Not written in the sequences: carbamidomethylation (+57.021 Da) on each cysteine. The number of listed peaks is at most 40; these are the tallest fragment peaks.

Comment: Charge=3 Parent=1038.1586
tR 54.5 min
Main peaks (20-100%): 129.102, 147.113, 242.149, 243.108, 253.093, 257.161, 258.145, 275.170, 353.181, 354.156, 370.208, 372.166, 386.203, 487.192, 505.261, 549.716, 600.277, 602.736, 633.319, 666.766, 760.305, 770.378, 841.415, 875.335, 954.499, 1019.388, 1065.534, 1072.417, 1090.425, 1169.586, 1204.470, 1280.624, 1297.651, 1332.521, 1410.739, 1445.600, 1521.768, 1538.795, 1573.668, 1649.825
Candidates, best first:
* AYHDLCDGSANQLQQLQSQLAHQTEQK as its M+1 isotope (high, 90%)
Modifications: only the fixed ones
Formula: C129H203N41O47S
Calculated monoisotopic mass: 3110.4476 Da
Bonds covered: 21 of 26
From protein: Microtubule-actin cross-linking factor 1, isoforms 1/2/3/4/5 (MACF1, Q9UPN3)
Protein positions: 1517-1543
Protein's organism: Homo sapiens
Measured neutral mass: 3111.454 Da (M+1 peak)
Stretches of unproven order: A1-H3, G8-S9, S18-Q19, T24-E25
Assignments:
m/z 129.10: y1-H2O
m/z 147.11: y1
m/z 242.15: int QL
m/z 243.11: int NQ
m/z 253.09: int HD
m/z 257.16: y2-H2O
m/z 258.15: y2-NH3
m/z 275.17: y2
m/z 354.16: b3-H2O
m/z 370.21: int QLQ
m/z 372.17: b3
m/z 386.20: y3-H2O
m/z 487.19: b4
m/z 505.26: y4
m/z 600.28: b5
m/z 602.74: b11++
m/z 633.32: y5
m/z 666.77: b12++
m/z 760.31: b6
m/z 770.38: y6
m/z 841.42: y7
m/z 875.34: b7
m/z 954.50: y8
m/z 1019.39: b9
m/z 1065.53: y9-NH3
m/z 1072.42: b10-H2O
m/z 1090.43: b10
m/z 1169.59: y10
m/z 1204.47: b11
m/z 1280.62: y11-NH3
m/z 1297.65: y11
m/z 1332.52: b12
m/z 1410.74: y12
m/z 1445.60: b13
m/z 1521.77: y13-NH3
m/z 1538.80: y13
m/z 1573.67: b14
m/z 1649.83: y14-NH3

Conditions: The sample comes from Homo sapiens. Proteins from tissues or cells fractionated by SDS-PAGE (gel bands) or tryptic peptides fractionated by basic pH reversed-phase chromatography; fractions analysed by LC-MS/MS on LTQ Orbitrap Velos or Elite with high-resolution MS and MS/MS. Conditions of this sample: clinical group: histologically normal; time: fetal; material: ovary; extract: basic reversed-phase peptide fractionation; method: basic reversed-phase fractionation, LTQ Orbitrap Elite; fraction: 22. Proteins were cut into peptides with trypsin. Fragmented by HCD.